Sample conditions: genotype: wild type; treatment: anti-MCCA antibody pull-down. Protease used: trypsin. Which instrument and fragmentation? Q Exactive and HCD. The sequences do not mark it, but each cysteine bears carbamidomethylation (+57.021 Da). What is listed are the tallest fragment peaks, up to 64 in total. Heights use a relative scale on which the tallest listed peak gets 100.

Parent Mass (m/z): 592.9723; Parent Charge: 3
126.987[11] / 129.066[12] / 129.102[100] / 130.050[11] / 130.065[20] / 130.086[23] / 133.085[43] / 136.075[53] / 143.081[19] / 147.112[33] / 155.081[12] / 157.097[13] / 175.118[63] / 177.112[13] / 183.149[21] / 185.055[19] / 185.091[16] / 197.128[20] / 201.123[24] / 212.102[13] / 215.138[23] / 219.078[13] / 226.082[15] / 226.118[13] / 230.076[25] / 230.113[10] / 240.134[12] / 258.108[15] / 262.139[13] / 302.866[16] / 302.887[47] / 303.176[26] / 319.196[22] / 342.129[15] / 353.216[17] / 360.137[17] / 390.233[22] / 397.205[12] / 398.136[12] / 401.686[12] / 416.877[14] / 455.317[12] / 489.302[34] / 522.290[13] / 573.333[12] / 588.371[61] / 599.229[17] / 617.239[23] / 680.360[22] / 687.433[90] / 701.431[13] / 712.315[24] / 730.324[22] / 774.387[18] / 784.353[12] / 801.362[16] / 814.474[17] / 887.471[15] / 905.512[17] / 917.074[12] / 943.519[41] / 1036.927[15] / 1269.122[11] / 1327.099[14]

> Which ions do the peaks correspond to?
y(1)-H2O	129.102
y(7)	687.433
y(6)	588.371
y(5)	489.302
y(1)	147.112
y(2)-NH3	201.123
b(6)-H2O	712.315
y(1)-NH3	130.086
b(5)	617.239
y(4)	390.233
b(6)	730.324
y(3)	319.196
internal ETE	360.137
y(9)	905.512
b(5)-H2O	599.229
b(7)	801.362
b(2)	258.108
b(3)-NH3	342.129
a(2)	230.113

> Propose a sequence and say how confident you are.
QETEEIAASMVVVATAK (0.99)